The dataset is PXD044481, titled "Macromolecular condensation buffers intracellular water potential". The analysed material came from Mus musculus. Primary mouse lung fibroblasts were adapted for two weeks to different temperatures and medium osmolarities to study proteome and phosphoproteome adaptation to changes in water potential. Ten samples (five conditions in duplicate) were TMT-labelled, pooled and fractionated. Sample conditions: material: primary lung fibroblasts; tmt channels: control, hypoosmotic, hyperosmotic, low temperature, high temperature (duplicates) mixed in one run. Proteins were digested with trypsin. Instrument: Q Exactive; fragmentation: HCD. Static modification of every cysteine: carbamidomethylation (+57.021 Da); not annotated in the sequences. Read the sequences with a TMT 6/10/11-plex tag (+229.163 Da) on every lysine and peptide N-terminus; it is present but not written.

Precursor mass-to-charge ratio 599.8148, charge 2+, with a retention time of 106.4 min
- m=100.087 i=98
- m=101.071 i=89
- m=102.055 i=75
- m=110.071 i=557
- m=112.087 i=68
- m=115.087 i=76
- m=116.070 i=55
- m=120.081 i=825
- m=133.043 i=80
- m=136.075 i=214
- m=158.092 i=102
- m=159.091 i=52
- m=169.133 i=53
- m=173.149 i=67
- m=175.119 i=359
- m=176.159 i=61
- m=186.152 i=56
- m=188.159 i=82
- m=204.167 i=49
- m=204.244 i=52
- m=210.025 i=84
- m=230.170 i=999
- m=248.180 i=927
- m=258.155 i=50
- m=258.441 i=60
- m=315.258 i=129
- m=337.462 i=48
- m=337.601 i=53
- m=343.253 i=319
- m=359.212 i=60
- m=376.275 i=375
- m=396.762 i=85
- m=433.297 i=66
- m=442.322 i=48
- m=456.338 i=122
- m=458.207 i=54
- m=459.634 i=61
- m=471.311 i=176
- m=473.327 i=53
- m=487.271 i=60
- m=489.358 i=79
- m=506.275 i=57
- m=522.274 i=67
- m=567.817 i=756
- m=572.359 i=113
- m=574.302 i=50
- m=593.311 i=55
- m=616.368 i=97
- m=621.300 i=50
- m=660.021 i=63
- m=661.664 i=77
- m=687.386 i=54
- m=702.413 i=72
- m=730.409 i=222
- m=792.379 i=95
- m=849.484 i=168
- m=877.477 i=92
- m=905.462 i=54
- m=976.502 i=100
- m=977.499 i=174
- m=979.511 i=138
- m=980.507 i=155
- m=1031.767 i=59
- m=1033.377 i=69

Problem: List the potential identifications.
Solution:
* LLCNFM(+15.99)R (99%)

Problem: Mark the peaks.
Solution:
* 112.087 = imm R-17
* 120.081 = imm F
* 133.043 = imm C(cam)
* 158.092 = y1-17
* 175.119 = y1
* 230.170 = intact tag
* 258.155 = y2-64
* 315.258 = a1
* 343.253 = b1
* 456.338 = b2
* 567.817 = prec-64^2+
* 616.368 = b3
* 702.413 = a4
* 730.409 = b4
* 792.379 = y6-64
* 849.484 = a5
* 877.477 = b5

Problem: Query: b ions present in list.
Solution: b1, b2, b3, b4 and b5.